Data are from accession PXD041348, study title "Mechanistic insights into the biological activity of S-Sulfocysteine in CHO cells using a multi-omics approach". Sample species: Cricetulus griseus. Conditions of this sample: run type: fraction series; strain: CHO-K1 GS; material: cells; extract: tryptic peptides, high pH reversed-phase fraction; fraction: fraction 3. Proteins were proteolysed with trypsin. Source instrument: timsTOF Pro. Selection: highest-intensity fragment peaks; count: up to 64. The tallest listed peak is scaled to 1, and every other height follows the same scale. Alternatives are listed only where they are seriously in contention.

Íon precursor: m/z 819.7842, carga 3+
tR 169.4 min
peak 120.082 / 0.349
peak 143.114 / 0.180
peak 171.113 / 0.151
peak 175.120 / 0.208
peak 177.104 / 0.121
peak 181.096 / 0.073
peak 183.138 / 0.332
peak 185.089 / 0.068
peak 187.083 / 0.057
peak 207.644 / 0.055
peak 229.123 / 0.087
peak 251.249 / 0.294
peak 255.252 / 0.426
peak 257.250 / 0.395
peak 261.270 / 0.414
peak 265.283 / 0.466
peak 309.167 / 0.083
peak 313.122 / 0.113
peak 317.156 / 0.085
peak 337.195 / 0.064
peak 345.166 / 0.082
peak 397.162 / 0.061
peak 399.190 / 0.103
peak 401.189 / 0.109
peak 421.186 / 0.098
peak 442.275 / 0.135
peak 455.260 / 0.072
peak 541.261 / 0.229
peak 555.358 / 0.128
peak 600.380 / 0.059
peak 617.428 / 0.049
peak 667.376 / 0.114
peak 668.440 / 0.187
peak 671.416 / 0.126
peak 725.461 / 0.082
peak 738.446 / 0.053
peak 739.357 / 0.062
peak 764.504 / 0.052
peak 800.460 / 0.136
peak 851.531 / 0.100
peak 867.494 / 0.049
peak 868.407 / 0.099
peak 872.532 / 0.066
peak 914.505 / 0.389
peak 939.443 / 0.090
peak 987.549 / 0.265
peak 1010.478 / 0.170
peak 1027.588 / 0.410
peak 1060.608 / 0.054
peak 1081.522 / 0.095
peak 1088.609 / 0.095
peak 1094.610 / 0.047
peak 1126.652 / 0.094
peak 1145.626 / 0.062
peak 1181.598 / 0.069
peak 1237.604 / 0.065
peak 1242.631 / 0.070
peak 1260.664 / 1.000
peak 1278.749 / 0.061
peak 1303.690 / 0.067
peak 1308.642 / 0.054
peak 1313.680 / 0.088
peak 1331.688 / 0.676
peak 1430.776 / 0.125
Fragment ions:
  175.120 y1 +R
  600.380 y5
  671.416 y6 +A
  800.460 y7 +E
  914.505 y8 +N
  1027.588 y9 +L
  1126.652 y10 +V
  442.275 b1 +[+304.2071]-H
  555.358 b2 +I
  668.440 b3 +L
  725.461 b4 +G
  872.532 b5 +F
  987.549 b6 +D
  1088.609 b7 +T
  1145.626 b8 +G
  1260.664 b9 +D
  1331.688 b10 +A
  1430.776 b11 +V
  1242.631 b9-H2O
  1313.680 b10-H2O
  1060.608 a7
  1303.690 a10
  171.113 int(LG)
  120.082 imm F
First choice: [+304.2071]-HILGFDTGDAVLNEAAQILR, very strong
Modifications: a TMTpro tag on the N-terminus; Elemental formula: C103[13C]7H178N28[15N]2O33; Precursor error: -1.6 ppm; Matched intensity: 49%; Bonds covered: 16 of 19; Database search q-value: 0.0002; Precursor neutral mass: 2456.331 Da